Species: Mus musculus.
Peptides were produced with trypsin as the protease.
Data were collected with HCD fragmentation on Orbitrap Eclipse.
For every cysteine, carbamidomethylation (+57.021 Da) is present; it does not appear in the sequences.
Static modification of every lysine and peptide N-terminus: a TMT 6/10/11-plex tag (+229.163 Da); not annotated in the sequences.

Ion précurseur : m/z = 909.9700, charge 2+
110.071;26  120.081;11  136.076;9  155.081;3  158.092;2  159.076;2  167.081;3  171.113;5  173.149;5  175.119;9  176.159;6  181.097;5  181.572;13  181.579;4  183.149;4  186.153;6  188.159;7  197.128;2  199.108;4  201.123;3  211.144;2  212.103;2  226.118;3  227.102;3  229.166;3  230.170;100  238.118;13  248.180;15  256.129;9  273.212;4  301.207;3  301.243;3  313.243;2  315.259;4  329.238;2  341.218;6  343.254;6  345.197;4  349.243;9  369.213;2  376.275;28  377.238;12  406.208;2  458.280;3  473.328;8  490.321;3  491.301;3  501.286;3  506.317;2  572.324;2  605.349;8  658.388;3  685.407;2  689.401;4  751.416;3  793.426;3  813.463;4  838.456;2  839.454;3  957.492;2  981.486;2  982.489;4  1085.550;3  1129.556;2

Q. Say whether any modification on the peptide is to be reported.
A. No modification to report.

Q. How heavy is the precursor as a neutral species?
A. The m/z less the proton mass (1.00728), all multiplied by 2, is 1817.925 Da.

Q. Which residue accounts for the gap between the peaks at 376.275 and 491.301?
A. Observed 115.026, residue mass 115.027, matched to aspartate (D).

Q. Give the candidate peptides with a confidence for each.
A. FLDNFDSPYDK (confident, 99%)

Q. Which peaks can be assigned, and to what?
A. 120.081: F immonium, 136.076: Y immonium, 230.170: intact tag, 349.243: a1, 376.275: y1, 377.238: b1, 490.321: b2, 491.301: y2, 605.349: b3, 751.416: y4, 838.456: y5, 839.454: y5 isotope, 981.486: b6

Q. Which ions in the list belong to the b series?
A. b1, b2, b3 and b6.

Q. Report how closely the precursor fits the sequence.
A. The calculated value is m/z 909.9694, and the resulting error is +0.7 ppm.

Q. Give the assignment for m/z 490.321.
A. The ion at m/z 490.321 is b2, corresponding to the first 2 residues (FL), charge 1+.